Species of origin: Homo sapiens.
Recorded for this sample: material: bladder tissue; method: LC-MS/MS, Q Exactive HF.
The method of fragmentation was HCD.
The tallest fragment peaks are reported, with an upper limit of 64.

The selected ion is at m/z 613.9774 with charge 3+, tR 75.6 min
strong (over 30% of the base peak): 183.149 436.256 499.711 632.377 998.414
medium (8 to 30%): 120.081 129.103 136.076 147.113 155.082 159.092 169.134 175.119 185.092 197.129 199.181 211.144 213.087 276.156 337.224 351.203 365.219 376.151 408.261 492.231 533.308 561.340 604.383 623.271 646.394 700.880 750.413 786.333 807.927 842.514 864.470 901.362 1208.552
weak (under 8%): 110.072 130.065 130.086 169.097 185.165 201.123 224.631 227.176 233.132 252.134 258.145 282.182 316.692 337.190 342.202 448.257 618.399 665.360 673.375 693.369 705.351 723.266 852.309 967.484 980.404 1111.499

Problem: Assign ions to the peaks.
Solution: [(147.113, "y1 +K"), (276.156, "y2 +E"), (492.231, "y4 +SE"), (623.271, "y5 +M"), (786.333, "y6 +Y"), (901.362, "y7 +D"), (998.414, "y8 +P"), (499.711, "y8^2"), (1111.499, "y9 +L"), (1208.552, "y10 +P"), (197.129, "b2 +PV"), (351.203, "b4 +PG"), (448.257, "b5 +P"), (561.340, "b6 +L"), (632.377, "b7 +A"), (842.514, "b9 +PL"), (129.103, "y1-H2O"), (130.086, "y1-NH3"), (258.145, "y2-H2O"), (980.404, "y8-H2O"), (169.134, "a2"), (604.383, "a7"), (155.082, "internal-PG"), (169.097, "internal-AP"), (183.149, "internal-PL-CO"), (185.092, "internal-PD-CO"), (211.144, "internal-PL"), (213.087, "internal-PD"), (252.134, "internal-PGP"), (282.182, "internal-PLA"), (365.219, "internal-PGPL"), (376.151, "internal-PDY"), (436.256, "internal-PGPLA"), (533.308, "internal-PGPLAP"), (723.266, "internal-PDYMSE"), (136.076, "imm. Y")]

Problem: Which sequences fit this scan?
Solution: PVPGPLAPLPDYMSEEK - 99%